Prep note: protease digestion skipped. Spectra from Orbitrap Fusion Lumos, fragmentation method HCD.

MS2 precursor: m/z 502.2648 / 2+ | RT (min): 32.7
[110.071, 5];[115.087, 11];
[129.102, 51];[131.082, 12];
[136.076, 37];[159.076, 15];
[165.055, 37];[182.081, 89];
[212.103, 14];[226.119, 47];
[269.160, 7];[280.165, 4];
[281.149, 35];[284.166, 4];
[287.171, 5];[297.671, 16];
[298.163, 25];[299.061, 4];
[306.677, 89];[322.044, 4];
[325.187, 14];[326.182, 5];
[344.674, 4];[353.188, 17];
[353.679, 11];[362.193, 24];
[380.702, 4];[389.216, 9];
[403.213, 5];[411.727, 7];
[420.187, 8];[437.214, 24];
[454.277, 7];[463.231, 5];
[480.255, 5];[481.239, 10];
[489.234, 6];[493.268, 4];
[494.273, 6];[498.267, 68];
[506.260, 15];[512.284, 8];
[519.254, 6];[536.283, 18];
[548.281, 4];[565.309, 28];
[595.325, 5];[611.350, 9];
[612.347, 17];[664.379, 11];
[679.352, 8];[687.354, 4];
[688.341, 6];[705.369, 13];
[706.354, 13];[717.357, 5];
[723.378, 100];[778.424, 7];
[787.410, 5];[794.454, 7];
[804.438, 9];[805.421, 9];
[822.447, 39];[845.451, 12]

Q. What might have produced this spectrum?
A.
* GTKPNPQVY	0.99

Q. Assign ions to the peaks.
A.
ion	m/z
a2	131.082
immonium Y	136.076
b2	159.076
y1	182.081
int. PN	212.103
int. PQ	226.119
b3-H2O	269.160
y2	281.149
b3	287.171
b6^2+	298.163
int. PQV	325.187
b7-H2O^2+	353.188
b7-NH3^2+	353.679
b7^2+	362.193
b8-NH3^2+	403.213
b8^2+	411.727
int. PNPQ	437.214
b5-H2O	480.255
b5-NH3	481.239
y4-NH3	489.234
b5	498.267
y4	506.260
int. PNPQV	536.283
b6	595.325
b7-H2O	705.369
b7-NH3	706.354
y6	717.357
b7	723.378
a8	794.454
b8-H2O	804.438
b8-NH3	805.421
b8	822.447
y7	845.451